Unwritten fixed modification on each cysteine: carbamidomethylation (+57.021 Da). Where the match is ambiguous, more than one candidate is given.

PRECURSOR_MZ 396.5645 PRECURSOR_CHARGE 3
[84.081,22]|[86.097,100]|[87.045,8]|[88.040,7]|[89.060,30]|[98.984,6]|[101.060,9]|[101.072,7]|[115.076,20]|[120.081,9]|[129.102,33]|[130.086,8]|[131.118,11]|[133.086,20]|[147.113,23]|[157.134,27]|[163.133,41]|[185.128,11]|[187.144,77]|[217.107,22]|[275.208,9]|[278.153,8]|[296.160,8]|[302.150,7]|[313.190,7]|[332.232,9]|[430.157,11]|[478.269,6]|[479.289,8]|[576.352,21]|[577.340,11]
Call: LQALADPFGKK (confidence 0.98)
PTMs: none | Molecular formula: C55H90N14O15 | Theoretical neutral mass: 1186.6710 Da | Mass error: +0.6 ppm | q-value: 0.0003 | Observed mass: 1186.672 Da
Identified fragments:
86.097: immonium L/I
129.102: y1-H2O
147.113: y1
84.081: immonium K-NH3
576.352: y5
120.081: immonium F
332.232: y3
275.208: y2
296.160: b3-NH3
130.086: y1-NH3
479.289: y4
88.040: immonium D
101.072: immonium Q
302.150: PFG internal
313.190: b3

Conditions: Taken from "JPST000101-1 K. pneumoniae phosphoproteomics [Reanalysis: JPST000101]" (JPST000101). Sample origin: Klebsiella pneumoniae. The sample: extract: phosphopeptide enrichment. Protease used: trypsin. Recorded on TripleTOF 5600.